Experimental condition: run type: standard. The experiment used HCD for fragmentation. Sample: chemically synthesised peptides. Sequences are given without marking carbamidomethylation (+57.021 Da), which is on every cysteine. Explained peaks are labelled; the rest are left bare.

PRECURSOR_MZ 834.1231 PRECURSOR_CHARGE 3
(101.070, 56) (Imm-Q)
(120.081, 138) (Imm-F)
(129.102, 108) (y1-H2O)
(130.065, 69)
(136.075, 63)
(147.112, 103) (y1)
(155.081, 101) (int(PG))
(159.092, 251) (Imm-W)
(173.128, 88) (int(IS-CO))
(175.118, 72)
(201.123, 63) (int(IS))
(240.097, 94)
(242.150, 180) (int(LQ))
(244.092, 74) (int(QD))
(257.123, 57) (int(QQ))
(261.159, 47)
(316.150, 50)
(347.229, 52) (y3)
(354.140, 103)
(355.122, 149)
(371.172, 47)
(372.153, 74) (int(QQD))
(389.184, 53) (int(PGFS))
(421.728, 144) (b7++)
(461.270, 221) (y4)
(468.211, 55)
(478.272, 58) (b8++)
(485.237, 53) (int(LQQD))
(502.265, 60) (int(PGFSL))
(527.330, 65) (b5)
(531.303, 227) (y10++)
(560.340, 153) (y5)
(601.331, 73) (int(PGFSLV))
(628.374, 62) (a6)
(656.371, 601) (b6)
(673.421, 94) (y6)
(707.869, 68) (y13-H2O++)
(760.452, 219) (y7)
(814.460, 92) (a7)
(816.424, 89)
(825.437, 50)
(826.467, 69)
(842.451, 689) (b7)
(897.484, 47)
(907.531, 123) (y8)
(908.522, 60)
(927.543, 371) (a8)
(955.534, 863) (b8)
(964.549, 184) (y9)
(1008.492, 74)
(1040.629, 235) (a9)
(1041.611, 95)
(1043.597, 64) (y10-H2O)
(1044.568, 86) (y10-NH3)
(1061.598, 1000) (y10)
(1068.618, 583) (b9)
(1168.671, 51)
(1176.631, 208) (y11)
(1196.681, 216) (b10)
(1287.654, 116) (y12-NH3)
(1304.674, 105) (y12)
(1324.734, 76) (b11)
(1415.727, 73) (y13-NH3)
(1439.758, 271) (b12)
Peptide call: RISGLEWLLQQDPGFSLVNTVK [99%]
Mods: none; Mass error: -0.4 ppm; Share of listed intensity explained: 87%; Backbone bonds with an ion: 16 of 21; Measured neutral mass: 2499.347 Da